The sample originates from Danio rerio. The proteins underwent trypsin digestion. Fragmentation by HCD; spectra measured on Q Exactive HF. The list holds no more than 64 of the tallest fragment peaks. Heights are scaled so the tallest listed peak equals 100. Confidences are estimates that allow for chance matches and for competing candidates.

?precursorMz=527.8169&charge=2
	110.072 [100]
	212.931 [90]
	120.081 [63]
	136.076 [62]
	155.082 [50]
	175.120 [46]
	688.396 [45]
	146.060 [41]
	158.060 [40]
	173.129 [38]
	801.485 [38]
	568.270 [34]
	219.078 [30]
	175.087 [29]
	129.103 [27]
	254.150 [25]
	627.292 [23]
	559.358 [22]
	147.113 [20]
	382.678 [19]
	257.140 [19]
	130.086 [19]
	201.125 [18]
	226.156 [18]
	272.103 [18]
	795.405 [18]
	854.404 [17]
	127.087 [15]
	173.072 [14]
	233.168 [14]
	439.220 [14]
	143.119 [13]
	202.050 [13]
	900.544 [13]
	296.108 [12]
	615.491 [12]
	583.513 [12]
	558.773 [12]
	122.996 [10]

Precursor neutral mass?
From (m/z − 1.00728) × 2 we get 1053.619 Da.

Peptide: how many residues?
10 residues long.

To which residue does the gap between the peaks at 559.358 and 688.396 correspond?
Gap: 129.038 | Match: glutamate (E) | Residue mass: 129.043

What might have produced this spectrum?
#1 GPVLESLIAR (confidence 99%)

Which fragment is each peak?
a2 127.087 | b2 155.082 | y1 175.120 | a3 226.156 | b3 254.150 | y5 559.358 | y6 688.396 | y7 801.485 | y8 900.544

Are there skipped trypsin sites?
Zero missed sites.

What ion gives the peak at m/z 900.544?
The peak at m/z 900.544 is assigned to y8, which represents the last 8 residues (VLESLIAR), charge 1+.

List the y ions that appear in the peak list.
y1, y5, y6, y7 and y8.